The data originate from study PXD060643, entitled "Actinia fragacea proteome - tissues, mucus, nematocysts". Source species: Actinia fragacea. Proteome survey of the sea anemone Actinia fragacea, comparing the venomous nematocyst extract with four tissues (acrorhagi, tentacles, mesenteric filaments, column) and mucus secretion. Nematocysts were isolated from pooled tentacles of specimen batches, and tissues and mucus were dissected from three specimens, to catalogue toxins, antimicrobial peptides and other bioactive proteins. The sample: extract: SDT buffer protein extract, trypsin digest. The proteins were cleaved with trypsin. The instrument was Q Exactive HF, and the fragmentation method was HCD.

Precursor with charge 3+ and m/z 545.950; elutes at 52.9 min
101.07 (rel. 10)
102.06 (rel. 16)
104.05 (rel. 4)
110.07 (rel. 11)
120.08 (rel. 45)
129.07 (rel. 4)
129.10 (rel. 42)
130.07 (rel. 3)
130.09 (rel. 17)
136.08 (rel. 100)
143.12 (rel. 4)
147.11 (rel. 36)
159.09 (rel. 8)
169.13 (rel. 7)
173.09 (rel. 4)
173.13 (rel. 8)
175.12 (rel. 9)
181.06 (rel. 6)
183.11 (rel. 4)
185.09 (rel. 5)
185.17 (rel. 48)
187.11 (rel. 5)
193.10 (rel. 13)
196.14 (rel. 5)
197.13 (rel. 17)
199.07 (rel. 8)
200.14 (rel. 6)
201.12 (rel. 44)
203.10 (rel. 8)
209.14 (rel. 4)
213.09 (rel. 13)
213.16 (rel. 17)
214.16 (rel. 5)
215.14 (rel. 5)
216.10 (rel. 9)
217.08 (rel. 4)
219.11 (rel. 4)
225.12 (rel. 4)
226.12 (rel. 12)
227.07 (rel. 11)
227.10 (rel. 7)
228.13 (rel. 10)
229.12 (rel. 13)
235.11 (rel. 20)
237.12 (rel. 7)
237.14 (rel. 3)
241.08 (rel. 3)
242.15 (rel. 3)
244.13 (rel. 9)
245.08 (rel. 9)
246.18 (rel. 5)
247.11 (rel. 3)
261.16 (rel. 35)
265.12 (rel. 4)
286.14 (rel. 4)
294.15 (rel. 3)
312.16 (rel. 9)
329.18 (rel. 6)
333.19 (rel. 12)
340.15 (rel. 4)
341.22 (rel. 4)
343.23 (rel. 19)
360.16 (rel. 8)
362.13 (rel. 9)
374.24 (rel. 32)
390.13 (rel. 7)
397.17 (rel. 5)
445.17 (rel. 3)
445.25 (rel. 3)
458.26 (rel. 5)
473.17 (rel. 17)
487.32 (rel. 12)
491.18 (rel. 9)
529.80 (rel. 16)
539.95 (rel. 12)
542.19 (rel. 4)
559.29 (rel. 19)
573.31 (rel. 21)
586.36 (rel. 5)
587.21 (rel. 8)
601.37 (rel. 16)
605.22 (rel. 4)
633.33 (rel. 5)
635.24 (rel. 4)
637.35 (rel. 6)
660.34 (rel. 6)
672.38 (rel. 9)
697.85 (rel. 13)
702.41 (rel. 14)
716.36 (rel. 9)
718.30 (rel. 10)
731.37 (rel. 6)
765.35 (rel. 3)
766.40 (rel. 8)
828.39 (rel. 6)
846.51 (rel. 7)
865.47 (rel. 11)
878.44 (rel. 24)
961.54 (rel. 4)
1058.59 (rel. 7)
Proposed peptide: EDIGYPDFIKDPVK, almost certain, 99%
PTMs: none
Formula: C76H114N16O24
Calculated monoisotopic mass: 1634.8192 Da
Bonds covered: 9 of 13
Protein: Neprilysin-like (LOC116290885, A0A6P8HBR9)
Position in protein: 496-509
Order not shown by the fragments: E1-D2, I3-Y5, F8-I9
Explained peaks: 136.08 -> Y immonium, 120.08 -> F immonium, 129.10 -> y1-H2O, 147.11 -> y1, 343.23 -> y3, 130.09 -> y1-NH3, 529.80 -> y9++, 102.06 -> a1, 539.95 -> precursor-H2O+++, 227.07 -> b2-H2O, 245.08 -> b2, 716.36 -> int PDFIKD, 312.16 -> int DPV, 360.16 -> int PDF, 1058.59 -> y9, 846.51 -> y7, 586.36 -> y5, 397.17 -> b4-H2O, 246.18 -> y2, 458.26 -> y4, 961.54 -> y8, 340.15 -> b3-H2O, 217.08 -> a2, 341.22 -> y6-H2O++, 286.14 -> int DIG